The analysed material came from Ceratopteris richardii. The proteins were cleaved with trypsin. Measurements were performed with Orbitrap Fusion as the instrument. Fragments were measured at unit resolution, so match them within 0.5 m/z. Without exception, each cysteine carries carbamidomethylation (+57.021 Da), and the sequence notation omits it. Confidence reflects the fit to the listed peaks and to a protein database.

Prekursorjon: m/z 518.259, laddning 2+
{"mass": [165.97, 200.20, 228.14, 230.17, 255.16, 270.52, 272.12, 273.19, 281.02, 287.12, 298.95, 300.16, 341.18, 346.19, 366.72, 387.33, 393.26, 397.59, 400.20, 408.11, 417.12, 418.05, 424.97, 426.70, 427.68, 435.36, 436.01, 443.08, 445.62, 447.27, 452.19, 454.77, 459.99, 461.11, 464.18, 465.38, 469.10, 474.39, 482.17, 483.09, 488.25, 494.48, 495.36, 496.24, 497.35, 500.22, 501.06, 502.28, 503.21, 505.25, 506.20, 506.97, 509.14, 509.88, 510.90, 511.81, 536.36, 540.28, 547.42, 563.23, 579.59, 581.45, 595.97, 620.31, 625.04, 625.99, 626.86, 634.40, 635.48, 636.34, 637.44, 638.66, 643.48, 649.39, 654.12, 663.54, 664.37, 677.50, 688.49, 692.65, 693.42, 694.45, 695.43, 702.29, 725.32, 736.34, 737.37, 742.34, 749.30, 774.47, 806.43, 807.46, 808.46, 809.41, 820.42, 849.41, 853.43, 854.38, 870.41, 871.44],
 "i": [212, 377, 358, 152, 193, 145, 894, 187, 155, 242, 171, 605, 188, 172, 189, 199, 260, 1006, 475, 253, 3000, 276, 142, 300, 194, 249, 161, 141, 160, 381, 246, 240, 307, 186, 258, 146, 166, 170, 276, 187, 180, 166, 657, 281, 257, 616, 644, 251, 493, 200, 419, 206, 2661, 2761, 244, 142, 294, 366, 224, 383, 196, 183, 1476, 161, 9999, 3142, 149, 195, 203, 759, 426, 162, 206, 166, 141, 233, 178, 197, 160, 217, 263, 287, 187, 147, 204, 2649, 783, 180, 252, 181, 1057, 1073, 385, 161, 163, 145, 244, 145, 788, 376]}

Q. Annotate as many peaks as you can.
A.
165.97: y1 +F
408.11: y3 +NK
636.34: y5 +DL
806.43: y7 +GI
287.12: b3 +DNG
400.20: b4 +I
870.41: b8
725.32: b7-NH3
853.43: b8-NH3
509.14: p-H2O(2+)
854.38: b8-NH3 isotope
871.44: b8 isotope

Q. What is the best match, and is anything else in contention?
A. DNGIDLNKF
Posterior probability: 98%

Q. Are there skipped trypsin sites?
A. 1, C-terminal to K8.

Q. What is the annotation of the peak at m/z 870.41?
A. m/z 870.41 represents b8, namely the first 8 residues (DNGIDLNK), charge 1+.